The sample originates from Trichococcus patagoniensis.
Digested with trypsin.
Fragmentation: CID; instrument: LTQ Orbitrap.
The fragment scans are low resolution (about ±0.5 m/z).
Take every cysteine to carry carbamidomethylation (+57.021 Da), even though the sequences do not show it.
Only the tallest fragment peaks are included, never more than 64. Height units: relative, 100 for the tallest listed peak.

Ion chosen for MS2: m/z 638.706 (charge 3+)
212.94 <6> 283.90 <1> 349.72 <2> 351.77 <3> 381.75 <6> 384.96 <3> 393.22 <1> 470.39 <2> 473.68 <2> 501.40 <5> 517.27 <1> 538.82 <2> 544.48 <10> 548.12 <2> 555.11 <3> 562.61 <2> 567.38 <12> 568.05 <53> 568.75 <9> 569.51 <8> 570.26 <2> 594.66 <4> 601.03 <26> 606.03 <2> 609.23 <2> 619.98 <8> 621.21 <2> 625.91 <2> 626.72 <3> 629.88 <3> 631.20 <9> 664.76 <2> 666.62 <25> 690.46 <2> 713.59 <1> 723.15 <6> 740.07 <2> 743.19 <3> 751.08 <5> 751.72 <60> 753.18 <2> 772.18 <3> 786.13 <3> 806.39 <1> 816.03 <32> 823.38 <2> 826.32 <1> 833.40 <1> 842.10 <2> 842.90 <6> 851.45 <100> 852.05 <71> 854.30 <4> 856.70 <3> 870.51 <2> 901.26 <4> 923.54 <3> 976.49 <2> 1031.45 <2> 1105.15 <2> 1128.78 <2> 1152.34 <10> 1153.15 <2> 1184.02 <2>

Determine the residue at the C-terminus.
Arginine, R.

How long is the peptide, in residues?
It has 17 residues.

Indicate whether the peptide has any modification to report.
None to report.

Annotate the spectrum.
ion	m/z
y6++	381.75
y10++	631.20
y11++ +A	666.62
y12++ +I	723.15
y13++ +G	751.72
y13+++	501.40
y14++ +E	816.03
y14+++	544.48
y15++ +A	851.45
y16++ +V	901.26
y16+++	601.03
b5+	470.39
y15+++ or b11-H2O++	568.05

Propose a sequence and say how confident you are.
  LVAEGIAKQLENRVAFR (confidence 0.99)

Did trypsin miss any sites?
2, namely after K8 and R13.

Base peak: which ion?
That's y15++ at m/z 851.45, in other words the last 15 residues (AEGIAKQLENRVAFR), charge 2+.

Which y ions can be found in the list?
y6, y10, y11, y12, y13, y14, y15 and y16.